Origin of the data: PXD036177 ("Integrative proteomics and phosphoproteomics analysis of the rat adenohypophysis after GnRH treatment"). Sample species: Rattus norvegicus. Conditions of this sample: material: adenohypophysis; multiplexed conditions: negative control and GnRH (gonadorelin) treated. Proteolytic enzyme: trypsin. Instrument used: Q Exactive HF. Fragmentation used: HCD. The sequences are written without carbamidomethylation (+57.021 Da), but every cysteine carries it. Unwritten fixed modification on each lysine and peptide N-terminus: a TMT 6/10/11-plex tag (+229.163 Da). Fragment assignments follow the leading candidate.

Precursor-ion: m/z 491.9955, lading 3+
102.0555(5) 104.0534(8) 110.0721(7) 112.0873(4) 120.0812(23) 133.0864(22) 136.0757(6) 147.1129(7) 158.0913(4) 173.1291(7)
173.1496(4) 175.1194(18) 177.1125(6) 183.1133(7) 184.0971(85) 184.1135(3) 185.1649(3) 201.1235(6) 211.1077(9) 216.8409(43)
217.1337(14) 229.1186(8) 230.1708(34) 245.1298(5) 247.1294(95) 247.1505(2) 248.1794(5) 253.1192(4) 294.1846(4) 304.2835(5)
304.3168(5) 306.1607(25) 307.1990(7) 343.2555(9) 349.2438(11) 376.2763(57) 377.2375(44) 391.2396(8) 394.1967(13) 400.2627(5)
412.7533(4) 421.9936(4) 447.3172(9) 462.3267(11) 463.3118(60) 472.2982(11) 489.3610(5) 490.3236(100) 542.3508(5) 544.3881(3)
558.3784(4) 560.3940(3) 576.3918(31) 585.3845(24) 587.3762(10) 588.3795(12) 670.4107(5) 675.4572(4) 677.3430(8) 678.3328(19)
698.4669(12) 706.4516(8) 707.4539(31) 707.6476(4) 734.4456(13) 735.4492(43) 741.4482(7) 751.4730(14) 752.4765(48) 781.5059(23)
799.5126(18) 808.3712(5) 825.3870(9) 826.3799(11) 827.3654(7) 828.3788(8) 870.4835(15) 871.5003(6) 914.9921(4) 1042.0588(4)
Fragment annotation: y1 = 376.28, y2 = 463.31, y3 = 576.39, y4 = 675.46, b1 = 343.26, b2 = 472.30, b3 = 585.38, b4 = 698.47, b5 = 799.51, y3-H2O = 558.38, b5-H2O = 781.51, E immonium = 102.06, intact tag = 230.17
Top candidate: LEILTVLSK
Probability: 0.99
PTMs: only the fixed ones; Theoretical neutral mass: 1472.9584 Da; From protein: Peroxisomal ATPase PEX1 (Pex1, D3ZZB2); Protein positions: 1014-1022; Species: Rattus norvegicus; Measured neutral mass: 1472.965 Da